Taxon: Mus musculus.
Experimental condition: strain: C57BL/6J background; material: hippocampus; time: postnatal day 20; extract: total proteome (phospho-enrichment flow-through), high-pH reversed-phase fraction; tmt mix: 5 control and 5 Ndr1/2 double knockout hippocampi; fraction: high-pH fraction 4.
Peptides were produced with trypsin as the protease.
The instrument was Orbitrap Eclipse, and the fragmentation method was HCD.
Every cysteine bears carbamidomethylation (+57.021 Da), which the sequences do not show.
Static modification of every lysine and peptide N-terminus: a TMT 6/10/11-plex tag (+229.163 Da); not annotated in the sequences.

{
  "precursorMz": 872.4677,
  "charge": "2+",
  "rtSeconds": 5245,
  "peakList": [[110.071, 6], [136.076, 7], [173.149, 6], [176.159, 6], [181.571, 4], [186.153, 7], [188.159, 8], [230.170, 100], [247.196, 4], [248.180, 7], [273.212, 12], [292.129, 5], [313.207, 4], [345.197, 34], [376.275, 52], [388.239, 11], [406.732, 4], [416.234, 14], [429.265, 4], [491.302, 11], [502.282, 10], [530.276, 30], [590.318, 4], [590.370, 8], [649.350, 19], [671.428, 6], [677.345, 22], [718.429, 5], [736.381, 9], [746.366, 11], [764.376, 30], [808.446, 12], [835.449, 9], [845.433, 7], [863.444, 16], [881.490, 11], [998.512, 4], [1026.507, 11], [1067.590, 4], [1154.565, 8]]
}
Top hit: DANFSVYQVDK
Match confidence: 0.99
PTMs: only the fixed ones; Molecular formula: C73[13C]8H124N16[15N]2O24; Precursor error: -2.1 ppm; Matched intensity: 83%; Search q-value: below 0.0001; From protein: PH and SEC7 domain-containing protein 3 (Psd3, Q2PFD7); Protein's organism: Mus musculus; Observed mass: 1742.921 Da
Identified fragments:
mz,ion
376.275,y1
491.302,y2
590.370,y3
718.429,y4
881.490,y5
1067.590,y7
345.197,b1
416.234,b2
530.276,b3
677.345,b4
764.376,b5
863.444,b6
1026.507,b7
1154.565,b8
746.366,b5-H2O
845.433,b6-H2O
388.239,a2
502.282,a3
649.350,a4
736.381,a5
835.449,a6
998.512,a7
292.129,int(YQ)
136.076,imm(Y)
230.170,cleaved tag